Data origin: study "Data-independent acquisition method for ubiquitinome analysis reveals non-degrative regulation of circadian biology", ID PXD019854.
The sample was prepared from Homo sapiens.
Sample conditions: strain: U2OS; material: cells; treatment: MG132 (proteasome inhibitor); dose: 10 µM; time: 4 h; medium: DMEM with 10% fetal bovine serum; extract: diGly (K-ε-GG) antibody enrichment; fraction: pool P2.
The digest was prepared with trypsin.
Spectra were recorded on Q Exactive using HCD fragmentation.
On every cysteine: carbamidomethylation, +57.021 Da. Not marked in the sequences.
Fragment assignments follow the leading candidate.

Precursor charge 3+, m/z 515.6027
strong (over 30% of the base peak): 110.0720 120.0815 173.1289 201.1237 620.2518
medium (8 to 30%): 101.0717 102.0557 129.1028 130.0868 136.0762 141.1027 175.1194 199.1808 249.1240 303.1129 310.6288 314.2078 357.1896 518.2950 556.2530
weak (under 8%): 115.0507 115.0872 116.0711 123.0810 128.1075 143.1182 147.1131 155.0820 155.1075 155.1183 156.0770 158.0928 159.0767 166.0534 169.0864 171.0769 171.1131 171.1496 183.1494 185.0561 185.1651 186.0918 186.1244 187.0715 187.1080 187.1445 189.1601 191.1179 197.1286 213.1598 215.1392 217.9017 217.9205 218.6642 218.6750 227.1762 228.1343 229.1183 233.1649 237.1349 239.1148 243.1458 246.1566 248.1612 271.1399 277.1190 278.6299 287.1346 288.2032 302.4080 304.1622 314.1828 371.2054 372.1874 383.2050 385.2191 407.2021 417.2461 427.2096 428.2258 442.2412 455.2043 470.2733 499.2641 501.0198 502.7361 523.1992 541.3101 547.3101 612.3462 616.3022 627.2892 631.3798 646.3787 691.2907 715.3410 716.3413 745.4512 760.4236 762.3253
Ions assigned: 166.0534 -> y1 +M(ox); 303.1129 -> y2 +H; 523.1992 -> y4 +GY; 620.2518 -> y5 +P; 310.6288 -> y5^2; 691.2907 -> y6 +A; 762.3253 -> y7 +A; 502.7361 -> y8^2 +K(gg); 616.3022 -> y11^2 +IGG; 201.1237 -> b2 +TV; 314.2078 -> b3 +I; 102.0557 -> y1-CH4SO; 239.1148 -> y2-CH4SO; 556.2530 -> y5-CH4SO; 278.6299 -> y5-CH4SO^2; 627.2892 -> y6-CH4SO; 173.1289 -> a2; 228.1343 -> int(IGG); 357.1896 -> int(GGK(gg)); 371.2054 -> int(GK(gg)A); 385.2191 -> int(K(gg)AA); 428.2258 -> int(GGK(gg)A); 442.2412 -> int(GK(gg)AA); 455.2043 -> int(PGYH); 470.2733 -> int(IGGK(gg)); 110.0720 -> immonium H; 136.0762 -> immonium Y
Matches: {"TVIIGGK(gg)AAPGYHM(ox)": "firm"}
Mods: a diglycine remnant of ubiquitin on K7 and oxidation on M14
Calculated mass: 1543.7817 Da
Precursor error: +3.0 ppm
Share of listed intensity explained: 45%
Backbone bonds with an ion: 9 of 13
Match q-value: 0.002
Precursor neutral mass: 1543.786 Da
Peptide ends: one end was not made by the enzyme